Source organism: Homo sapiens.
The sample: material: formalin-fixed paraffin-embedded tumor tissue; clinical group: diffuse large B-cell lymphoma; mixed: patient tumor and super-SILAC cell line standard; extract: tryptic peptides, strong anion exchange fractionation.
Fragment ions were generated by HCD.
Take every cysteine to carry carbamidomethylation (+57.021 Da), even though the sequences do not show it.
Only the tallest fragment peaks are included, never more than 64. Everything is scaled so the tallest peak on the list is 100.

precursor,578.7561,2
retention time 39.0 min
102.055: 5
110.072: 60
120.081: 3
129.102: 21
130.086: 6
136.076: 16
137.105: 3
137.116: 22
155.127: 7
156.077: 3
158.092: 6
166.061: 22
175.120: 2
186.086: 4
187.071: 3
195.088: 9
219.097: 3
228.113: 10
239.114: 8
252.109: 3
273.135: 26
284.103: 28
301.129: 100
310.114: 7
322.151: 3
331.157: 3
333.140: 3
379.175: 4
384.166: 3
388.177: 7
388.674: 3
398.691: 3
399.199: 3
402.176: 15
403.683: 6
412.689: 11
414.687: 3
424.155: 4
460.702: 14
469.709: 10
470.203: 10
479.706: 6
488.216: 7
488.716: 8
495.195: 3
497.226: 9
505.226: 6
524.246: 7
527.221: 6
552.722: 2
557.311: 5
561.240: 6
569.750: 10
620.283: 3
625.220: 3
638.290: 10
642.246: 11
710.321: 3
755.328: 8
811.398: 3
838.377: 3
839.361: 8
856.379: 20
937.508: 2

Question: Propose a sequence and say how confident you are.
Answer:
1) YHTIN(deam)GHNAE [firm, 99%]

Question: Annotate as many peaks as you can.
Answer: 301.129 b2, 110.072 Imm-H, 273.135 a2, 856.379 y8, 136.076 Imm-Y, 402.176 b3, 460.702 b8-H2O++, 412.689 b7++, 642.246 y6, 569.750 parent-H2O++, 470.203 y4, 469.709 b8++, 497.226 y9++, 195.088 internal GH, 839.361 y8-NH3, 755.328 y7, 488.716 y9-NH3++, 239.114 internal HT, 310.114 internal N(deam)GH, 488.216 y9-H2O++, 403.683 b7-H2O++, 527.221 y5, 505.226 b9++, 158.092 internal NA-CO, 102.055 Imm-E, 186.086 internal NA, 424.155 internal N(deam)GHN, 625.220 y6-NH3, 252.109 internal HN, 219.097 y2, 333.140 y3, 384.166 b3-H2O, 838.377 y8-H2O

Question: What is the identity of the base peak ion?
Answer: The peak at m/z 301.129 belongs to b2, i.e. the first 2 residues (YH), charge 1+.

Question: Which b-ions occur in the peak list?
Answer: b2, b3, b7, b8 and b9.